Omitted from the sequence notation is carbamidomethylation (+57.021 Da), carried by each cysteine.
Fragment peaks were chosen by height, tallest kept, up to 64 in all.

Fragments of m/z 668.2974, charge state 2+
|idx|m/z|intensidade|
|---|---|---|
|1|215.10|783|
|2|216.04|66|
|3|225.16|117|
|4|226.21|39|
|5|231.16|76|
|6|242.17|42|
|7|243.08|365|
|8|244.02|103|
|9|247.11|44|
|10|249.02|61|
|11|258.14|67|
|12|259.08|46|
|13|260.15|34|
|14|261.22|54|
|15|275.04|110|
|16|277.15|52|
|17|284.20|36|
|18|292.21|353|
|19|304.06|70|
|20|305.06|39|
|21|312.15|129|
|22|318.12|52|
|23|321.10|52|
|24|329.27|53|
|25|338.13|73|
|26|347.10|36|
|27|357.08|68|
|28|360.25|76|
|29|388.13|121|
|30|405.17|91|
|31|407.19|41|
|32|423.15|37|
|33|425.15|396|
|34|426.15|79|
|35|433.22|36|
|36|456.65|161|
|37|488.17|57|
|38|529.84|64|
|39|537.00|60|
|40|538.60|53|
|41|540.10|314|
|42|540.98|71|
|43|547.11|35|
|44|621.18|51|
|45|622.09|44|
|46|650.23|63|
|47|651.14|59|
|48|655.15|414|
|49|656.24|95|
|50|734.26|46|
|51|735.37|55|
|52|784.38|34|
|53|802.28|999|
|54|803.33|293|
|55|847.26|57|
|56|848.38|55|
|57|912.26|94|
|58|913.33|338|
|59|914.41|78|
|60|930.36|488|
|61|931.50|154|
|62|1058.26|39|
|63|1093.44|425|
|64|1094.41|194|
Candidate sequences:
1) ELYQFDDSYR - 0.99
Modifications: none | Formula: C60H82N14O21 | Mass error: +1.8 ppm | Backbone bonds with an ion: 7 of 9 | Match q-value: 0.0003 | Organism: Bacillus subtilis | Order not shown by the fragments: E1-L2, Y9-R10
Ion assignments: 215.10 a2 | 225.16 b2-H2O | 243.08 b2 | 321.10 y2-NH3 | 338.13 y2 | 388.13 b3-H2O | 407.19 y3-H2O | 425.15 y3 | 426.15 y3 isotope | 456.65 y7-H2O++ | 540.10 y4 | 540.98 y4 isotope | 655.15 y5 | 656.24 y5 isotope | 802.28 y6 | 803.33 y6 isotope | 912.26 y7-H2O | 913.33 y7-NH3 | 914.41 y7-NH3 isotope | 930.36 y7 | 931.50 y7 isotope | 1093.44 y8 | 1094.41 y8 isotope

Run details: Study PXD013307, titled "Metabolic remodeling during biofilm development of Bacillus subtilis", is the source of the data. Derived from Bacillus subtilis subsp. subtilis NCIB 3610 = ATCC 6051 = DSM 10. Sample conditions: strain: NCIB 3610; material: pellicle biofilm cells; time: 28 h. Proteins were cut into peptides with trypsin. These are HCD spectra. Low-resolution MS/MS; allow 0.5 m/z on fragment masses.